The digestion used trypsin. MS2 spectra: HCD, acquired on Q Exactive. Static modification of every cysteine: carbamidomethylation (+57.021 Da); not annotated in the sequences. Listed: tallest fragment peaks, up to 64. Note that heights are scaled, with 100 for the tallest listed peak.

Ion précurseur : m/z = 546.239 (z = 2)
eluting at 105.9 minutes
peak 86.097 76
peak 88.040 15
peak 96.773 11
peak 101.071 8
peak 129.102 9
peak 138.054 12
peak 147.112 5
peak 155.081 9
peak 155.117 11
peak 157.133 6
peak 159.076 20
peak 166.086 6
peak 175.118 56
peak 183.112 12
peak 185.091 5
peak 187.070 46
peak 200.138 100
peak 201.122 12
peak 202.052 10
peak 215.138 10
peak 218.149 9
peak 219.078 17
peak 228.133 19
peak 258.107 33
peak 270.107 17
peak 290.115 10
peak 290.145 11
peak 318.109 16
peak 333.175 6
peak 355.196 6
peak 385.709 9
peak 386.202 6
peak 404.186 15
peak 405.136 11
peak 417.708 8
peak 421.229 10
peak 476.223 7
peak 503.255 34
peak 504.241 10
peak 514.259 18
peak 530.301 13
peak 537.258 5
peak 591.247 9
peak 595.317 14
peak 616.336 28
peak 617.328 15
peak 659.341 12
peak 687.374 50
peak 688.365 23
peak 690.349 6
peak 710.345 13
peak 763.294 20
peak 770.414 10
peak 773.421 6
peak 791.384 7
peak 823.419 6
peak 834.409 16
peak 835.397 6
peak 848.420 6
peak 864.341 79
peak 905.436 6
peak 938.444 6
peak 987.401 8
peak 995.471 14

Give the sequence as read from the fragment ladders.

For the precursor at m/z 546.239 in charge state 2+, the neutral mass is 1090.463 Da.

y series, read from the C-terminus, beginning at water plus a proton (19.018):
y1 175.118: +156.100 = R
y2 290.145: +115.027 = D
y3 476.223: +186.078 = W
y4 591.247: +115.024 = D
y6 763.294: +172.047 = maybe D + G; order not shown
y7 864.341: +101.047 = T
How far from the last y ion to MH+? 227.13 = maybe A + R, or L/I + N, or Q + V; order not shown

With a proton (1.007) as the starting point, the b ladder from the N-terminus reads:
b2 228.133: +227.126 = maybe A + R, or L/I + N, or Q + V; order not shown
b4 386.202: +158.069 = maybe A + S, or G + T; order not shown

From b 386.202, y 763.294 and the neutral mass: 57.02 = G
From b 386.202, y 591.247 and the neutral mass: 115.03 = D

Combined: (227.126 Da)TGDDWDR. These steps give only the mass of each gap.

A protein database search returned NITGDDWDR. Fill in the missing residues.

NI accounts for the 227.126 gap (calc. 227.127).
Calculated mass 1090.468 Da; observed 1090.463 Da.

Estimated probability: 99%
Annotation: a2 (200.138) | y7 (864.341) | Imm-L/I (86.097) | y1 (175.118) | y6 (763.294) | b2 (228.133) | Imm-D (88.040) | y2 (290.145) | y4 (591.247) | y3 (476.223) | b4 (386.202)